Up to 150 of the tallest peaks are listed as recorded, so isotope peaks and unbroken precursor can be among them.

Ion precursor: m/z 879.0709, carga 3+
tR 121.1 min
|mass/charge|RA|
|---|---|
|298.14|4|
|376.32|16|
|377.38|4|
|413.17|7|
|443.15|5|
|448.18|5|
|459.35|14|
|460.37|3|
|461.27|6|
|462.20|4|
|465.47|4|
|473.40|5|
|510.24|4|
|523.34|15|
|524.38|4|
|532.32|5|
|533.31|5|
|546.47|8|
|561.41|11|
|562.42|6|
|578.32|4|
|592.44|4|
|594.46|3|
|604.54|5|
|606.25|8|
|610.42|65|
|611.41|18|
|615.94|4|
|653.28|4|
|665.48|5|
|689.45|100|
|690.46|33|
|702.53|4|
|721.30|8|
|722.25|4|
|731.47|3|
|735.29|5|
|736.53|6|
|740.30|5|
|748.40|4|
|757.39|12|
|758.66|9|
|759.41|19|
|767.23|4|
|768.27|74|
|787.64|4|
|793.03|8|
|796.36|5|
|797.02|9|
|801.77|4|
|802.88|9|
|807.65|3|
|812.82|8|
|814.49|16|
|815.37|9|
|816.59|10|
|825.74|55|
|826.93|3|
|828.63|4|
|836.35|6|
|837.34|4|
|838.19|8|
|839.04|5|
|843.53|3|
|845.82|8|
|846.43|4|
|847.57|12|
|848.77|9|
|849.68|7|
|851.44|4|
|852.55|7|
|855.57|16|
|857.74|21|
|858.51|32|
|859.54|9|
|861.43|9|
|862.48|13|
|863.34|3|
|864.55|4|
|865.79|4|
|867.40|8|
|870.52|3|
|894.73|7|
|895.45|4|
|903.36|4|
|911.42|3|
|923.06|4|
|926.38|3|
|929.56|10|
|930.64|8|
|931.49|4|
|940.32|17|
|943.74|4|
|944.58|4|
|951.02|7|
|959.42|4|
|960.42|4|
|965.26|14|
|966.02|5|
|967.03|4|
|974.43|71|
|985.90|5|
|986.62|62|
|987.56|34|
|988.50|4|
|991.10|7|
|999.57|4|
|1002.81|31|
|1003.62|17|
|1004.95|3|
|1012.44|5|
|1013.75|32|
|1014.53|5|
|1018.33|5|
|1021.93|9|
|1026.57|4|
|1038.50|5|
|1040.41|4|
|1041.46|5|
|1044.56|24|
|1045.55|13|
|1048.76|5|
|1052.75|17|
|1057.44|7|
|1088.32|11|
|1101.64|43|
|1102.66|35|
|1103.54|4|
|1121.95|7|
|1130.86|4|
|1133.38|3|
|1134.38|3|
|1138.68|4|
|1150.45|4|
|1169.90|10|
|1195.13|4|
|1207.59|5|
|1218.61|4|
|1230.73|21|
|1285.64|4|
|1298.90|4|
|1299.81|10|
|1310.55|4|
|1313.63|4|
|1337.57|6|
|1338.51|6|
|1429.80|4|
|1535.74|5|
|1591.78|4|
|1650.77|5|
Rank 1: (+229.16)-MSIQPAEDPDDYDDGFSM(+15.99)K(+229.16)
Estimated probability: 0.99
Theoretical neutral mass: 2634.1871 Da; Error: +1.4 ppm; Bond coverage: 13 of 18; Protein match: SWI/SNF-related matrix-associated actin-dependent regulator of chromatin subfamily E member 1 (SMARCE1, Q969G3); Organism: Homo sapiens; Precursor neutral mass: 2634.191 Da; Specificity: one end was not made by the enzyme; Stretches of unproven order: M1-I3, P5-E7, P9-D10
Identified fragments: 689.45 b4; 768.27 y11++; 610.42 y3; 986.62 b7; 825.74 y12++; 1101.64 b8; 1102.66 b8 M+1; 987.56 b7 M+1; 690.46 b4 M+1; 1013.75 b16++; 1044.56 y7; 611.41 y3 M+1; 940.32 b15++; 814.49 y5; 376.32 y1; 523.34 y2; 1045.55 y7 M+1; 757.39 y4; 561.41 b3; 929.56 y6; 816.59 y12-H2O++; 815.37 y5 M+1; 1207.59 y8; 1313.63 b10; 1591.78 b12; 524.38 y2 M+1; 592.44 y3-H2O; 1026.57 y7-H2O; 377.38 y1 M+1

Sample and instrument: The biological material was derived from Homo sapiens. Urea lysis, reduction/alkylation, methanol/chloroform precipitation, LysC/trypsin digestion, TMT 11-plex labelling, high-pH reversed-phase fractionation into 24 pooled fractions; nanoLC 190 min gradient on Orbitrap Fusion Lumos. Experimental condition: run type: fraction series; strain: Jurkat; material: cells; health: T-cell acute lymphoblastic leukemia cell line; time: 4 hours; tmt channels: vehicle (DMSO) x3, ALV1 1 µM, ALV2 1 µM; fraction: 24. The protease used was trypsin. Peptides were fragmented with CID and the spectra were recorded on Orbitrap Fusion Lumos. Fragment m/z values are accurate only to about 0.5.